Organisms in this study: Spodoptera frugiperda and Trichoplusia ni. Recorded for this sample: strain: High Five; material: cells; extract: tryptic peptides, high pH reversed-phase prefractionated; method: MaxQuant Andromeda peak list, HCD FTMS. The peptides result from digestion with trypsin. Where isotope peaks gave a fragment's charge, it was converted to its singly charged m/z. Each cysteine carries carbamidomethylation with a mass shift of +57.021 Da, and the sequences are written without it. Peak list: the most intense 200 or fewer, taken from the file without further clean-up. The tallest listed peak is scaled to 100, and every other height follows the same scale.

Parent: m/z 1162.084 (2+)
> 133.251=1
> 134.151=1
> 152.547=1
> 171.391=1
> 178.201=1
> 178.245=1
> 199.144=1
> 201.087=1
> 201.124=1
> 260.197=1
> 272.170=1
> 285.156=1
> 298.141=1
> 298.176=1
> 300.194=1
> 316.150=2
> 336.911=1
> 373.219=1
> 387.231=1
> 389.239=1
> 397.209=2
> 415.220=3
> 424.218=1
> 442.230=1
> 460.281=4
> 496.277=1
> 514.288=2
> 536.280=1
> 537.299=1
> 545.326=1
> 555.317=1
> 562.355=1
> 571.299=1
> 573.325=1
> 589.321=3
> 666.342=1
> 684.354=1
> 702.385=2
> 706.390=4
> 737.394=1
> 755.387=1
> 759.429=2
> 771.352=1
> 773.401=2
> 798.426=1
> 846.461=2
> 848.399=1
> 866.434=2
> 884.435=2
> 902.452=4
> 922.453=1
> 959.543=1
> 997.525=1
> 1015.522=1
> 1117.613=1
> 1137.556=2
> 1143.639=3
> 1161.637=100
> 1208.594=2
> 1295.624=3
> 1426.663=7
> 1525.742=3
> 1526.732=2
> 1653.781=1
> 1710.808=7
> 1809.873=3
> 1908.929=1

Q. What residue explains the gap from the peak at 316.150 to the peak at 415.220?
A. The separation is 99.070, consistent with valine (V) at residue mass 99.068.

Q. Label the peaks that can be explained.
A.
internal-VV 199.144
internal-TV 201.124
y(2) 272.170
internal-VGQ 285.156
b(3)-H2O 298.141
internal-TVV 300.194
b(3) 316.150
y(3) 373.219
b(4)-H2O 397.209
b(4) 415.220
b(5)-H2O 496.277
b(5) 514.288
y(4) 536.280
y(6) 706.390
b(8) 798.426
y(8) 922.453
y(10) 1137.556
y(11) 1208.594
y(12) 1295.624
y(13) 1426.663
y(14) 1525.742
y(14)+i 1526.732
y(15) 1653.781
y(16) 1710.808
y(17) 1809.873
y(18) 1908.929

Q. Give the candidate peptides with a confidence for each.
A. VDTVVVGQVMSASQTDGIYTPR [confident, 99%]